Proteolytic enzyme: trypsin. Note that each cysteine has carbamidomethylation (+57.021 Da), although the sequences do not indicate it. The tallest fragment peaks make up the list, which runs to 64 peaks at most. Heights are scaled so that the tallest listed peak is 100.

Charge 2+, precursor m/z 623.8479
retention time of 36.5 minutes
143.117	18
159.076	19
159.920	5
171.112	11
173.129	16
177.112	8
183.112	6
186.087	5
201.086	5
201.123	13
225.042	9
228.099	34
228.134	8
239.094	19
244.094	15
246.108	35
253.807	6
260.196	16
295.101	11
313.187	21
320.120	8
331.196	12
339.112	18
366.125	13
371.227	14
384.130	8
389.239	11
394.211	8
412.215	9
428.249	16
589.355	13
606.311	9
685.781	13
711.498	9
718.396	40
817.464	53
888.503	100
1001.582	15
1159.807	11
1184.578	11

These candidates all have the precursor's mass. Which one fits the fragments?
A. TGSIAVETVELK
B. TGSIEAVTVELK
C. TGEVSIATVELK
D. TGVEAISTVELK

A fits best.

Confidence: 99%
What each peak is: [(143.117, "internal-AV-CO"), (159.076, "b2"), (171.112, "internal-AV"), (173.129, "internal-SI-CO"), (183.112, "internal-SI-H2O"), (201.123, "internal-SI"), (228.099, "b3-H2O"), (246.108, "b3"), (260.196, "y2"), (371.227, "y3-H2O"), (389.239, "y3"), (412.215, "b5-H2O"), (589.355, "y5"), (718.396, "y6"), (817.464, "y7"), (888.503, "y8"), (1001.582, "y9")]